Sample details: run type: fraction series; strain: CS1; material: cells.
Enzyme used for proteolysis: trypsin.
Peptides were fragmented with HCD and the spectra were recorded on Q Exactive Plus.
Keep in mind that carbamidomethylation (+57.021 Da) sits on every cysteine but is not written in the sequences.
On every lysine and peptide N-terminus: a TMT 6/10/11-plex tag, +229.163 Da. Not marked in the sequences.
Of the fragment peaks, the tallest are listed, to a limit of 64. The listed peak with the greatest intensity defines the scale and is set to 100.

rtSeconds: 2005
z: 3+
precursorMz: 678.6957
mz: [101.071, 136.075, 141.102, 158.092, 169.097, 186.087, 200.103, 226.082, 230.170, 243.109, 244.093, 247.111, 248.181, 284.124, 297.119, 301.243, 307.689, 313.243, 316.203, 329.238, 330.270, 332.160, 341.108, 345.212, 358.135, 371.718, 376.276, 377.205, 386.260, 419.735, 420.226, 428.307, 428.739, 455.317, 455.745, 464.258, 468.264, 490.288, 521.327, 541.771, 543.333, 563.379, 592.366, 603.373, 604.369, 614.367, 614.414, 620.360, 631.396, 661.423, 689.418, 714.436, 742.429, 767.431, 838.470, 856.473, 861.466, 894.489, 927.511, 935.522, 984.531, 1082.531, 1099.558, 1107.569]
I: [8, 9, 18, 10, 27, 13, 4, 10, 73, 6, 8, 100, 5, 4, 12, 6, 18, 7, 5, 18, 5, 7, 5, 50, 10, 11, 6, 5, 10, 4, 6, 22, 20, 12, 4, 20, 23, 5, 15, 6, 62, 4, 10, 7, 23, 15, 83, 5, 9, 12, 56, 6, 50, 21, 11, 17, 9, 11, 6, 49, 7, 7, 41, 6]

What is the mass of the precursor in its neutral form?
2033.065 Da, calculated as (m/z − 1.00728) × 3.

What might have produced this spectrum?
VVDAQNAGDPAYKPM - 0.99

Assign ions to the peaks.
101.07 is imm(Q), 136.08 is imm(Y), 141.10 is PA-CO internal, 158.09 is NA-CO internal, 169.10 is PA internal, 186.09 is NA internal, 200.10 is AQ internal, 230.17 is cleaved tag, 243.11 is QN internal, 244.09 is AGD internal, 247.11 is y2, 284.12 is DPA internal, 301.24 is a1, 329.24 is b1, 332.16 is PAY internal, 358.14 is NAGD internal, 419.74 is y5 2+, 428.31 is b2, 455.32 is KP internal, 468.26 is y6 2+, 521.33 is YK internal, 543.33 is b3, 592.37 is AYK internal, 604.37 is y3, 614.37 is b4, 689.42 is PAYK internal, 714.44 is a5, 742.43 is b5, 767.43 is y4, 838.47 is y5, 856.47 is b6, 894.49 is b13 2+, 927.51 is b7, 935.52 is y6, 984.53 is b8, 1082.53 is b9-NH3, 1099.56 is b9, 1107.57 is y8